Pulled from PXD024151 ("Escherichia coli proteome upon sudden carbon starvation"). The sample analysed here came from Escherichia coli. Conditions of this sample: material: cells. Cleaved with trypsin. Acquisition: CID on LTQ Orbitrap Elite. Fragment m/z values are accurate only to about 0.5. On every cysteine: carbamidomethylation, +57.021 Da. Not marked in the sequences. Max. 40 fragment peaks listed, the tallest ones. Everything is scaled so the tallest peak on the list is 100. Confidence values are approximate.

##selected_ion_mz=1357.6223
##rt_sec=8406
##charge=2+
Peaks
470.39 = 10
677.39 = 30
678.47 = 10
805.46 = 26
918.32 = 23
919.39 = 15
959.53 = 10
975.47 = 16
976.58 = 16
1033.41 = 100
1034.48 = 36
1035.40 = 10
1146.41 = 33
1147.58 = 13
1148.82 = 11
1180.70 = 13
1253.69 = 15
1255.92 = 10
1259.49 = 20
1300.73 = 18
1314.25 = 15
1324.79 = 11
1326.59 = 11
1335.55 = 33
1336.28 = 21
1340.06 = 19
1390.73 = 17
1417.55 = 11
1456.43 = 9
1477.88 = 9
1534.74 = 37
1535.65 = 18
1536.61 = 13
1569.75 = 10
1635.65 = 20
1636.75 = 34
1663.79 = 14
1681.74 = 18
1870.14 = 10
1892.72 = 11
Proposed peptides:
#1 AFYDPENELTGSMLIDLQSGNEDR (probable, 90%)
Modified residues: none
Elemental formula: C115H176N30O44S
Monoisotopic mass: 2713.2177 Da
Mass error: +4.5 ppm
Explained intensity: 60%
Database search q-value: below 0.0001
Neutral mass: 2713.230 Da
Order not fixed by the main ion series: A1-L9, S19-R24
Peak assignments: 1033.41 y9, 1534.74 y14, 1034.48 y9+i, 1146.41 y10, 677.39 y6, 805.46 y7, 918.32 y8, 1635.65 y15, 1259.49 y11, 1681.74 b15, 1535.65 y14+i, 1390.73 y12, 919.39 y8+i, 1663.79 b15-H2O, 1180.70 b10, 1147.58 y10+i, 1892.72 b17-NH3, 678.47 y6+i, 1477.88 y13